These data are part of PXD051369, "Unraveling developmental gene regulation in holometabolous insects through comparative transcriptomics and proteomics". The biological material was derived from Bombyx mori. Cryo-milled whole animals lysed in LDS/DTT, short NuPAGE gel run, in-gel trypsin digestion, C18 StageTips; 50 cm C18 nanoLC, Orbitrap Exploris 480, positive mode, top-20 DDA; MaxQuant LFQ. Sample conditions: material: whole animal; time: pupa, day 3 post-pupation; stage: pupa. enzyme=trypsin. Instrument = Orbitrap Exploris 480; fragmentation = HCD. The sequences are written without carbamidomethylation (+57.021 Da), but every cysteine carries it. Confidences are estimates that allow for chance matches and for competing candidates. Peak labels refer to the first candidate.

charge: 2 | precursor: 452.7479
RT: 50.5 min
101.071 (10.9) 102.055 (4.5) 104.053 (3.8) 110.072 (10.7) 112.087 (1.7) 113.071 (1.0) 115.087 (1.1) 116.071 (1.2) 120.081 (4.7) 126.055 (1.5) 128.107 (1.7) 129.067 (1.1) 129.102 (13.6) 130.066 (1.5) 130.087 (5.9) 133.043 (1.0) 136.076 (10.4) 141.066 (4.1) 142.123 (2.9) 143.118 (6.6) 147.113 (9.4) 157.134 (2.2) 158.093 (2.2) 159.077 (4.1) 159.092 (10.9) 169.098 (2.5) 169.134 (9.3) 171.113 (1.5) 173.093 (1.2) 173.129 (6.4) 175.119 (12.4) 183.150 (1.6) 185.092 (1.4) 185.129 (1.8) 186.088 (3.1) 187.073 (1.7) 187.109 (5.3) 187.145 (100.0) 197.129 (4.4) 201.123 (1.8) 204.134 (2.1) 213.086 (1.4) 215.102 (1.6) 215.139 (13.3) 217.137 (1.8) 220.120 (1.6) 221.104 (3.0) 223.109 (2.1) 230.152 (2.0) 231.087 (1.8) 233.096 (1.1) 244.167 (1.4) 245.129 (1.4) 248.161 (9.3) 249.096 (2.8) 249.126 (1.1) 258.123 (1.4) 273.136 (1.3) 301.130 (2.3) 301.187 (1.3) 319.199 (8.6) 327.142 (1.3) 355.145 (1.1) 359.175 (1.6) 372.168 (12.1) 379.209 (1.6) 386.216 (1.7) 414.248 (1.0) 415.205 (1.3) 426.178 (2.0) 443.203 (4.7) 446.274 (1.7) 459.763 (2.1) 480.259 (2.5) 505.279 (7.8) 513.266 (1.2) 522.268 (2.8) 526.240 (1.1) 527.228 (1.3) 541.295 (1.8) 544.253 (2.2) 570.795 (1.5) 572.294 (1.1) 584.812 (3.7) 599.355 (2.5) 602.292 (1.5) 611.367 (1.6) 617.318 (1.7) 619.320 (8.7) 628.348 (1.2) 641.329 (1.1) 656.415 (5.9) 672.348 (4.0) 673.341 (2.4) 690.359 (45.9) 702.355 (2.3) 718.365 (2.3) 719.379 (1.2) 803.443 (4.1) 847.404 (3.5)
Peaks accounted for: 147.11 y1+; 248.16 y2+; 319.20 y3+; 505.28 y4+; 619.32 y5+; 690.36 y6+; 803.44 y7+; 215.14 b2+; 129.10 y1-H2O+; 130.09 y1-NH3+; 230.15 y2-H2O+; 301.19 y3-H2O+; 602.29 y5-NH3+; 672.35 y6-H2O+; 197.13 b2-H2O+; 187.15 a2+; 157.13 internal LA-CO; 158.09 internal AN-CO; 173.09 internal AT; 185.13 internal LA; 186.09 internal AN; 258.12 internal WA; 273.14 internal NW-CO; 301.13 internal NW; 359.18 internal WAT; 372.17 internal ANW; 443.20 internal ANWA; 159.09 immonium W
Peptide candidates: {"TLANWATK": "very high"}
Modified residues: none
Theoretical neutral mass: 903.4814 Da
Mass error: -0.2 ppm
Share of listed intensity explained: 59%
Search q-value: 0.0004
Measured neutral mass: 903.481 Da
Order not shown by the fragments: none
Likely also present: VDPPVETHTFGR (3+), giving 175.12 y1+; 215.10 b2+; 379.21 y3+; 480.26 y4+; 617.32 y5+; 718.37 y6+; 847.40 y7+